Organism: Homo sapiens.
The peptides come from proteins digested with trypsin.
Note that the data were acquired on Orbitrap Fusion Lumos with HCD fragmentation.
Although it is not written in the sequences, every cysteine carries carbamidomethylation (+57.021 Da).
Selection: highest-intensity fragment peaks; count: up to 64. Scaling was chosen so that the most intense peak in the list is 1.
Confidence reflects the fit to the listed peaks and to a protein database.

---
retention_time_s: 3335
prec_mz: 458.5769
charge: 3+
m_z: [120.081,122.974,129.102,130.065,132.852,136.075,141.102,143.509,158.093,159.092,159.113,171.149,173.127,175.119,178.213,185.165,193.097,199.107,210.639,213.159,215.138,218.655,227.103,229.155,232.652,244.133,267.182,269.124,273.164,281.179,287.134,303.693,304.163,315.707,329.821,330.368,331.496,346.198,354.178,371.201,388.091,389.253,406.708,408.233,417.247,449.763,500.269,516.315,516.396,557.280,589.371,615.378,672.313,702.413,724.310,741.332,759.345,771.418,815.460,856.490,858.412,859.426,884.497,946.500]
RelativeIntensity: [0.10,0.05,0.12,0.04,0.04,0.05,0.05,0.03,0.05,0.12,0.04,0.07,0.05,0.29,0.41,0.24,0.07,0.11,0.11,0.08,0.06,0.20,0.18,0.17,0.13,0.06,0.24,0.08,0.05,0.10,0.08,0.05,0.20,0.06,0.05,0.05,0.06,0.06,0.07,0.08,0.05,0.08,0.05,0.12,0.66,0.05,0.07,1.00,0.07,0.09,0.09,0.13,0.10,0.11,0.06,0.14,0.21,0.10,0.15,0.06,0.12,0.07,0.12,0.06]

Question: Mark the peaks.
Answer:
- y1-NH3, 158.093
- imm(W), 159.092
- y1, 175.119
- VL-CO internal, 185.165
- VL internal, 213.159
- y2-NH3, 287.134
- y2, 304.163
- b2-NH3, 354.178
- b2, 371.201
- y3, 417.247
- y4, 516.315
- b3, 557.280
- y5, 615.378
- b4, 672.313
- y6, 702.413
- b5-H2O, 741.332
- b5, 759.345
- b6, 858.412

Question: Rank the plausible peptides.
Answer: K(+114.04)QWDSVVLER - 99%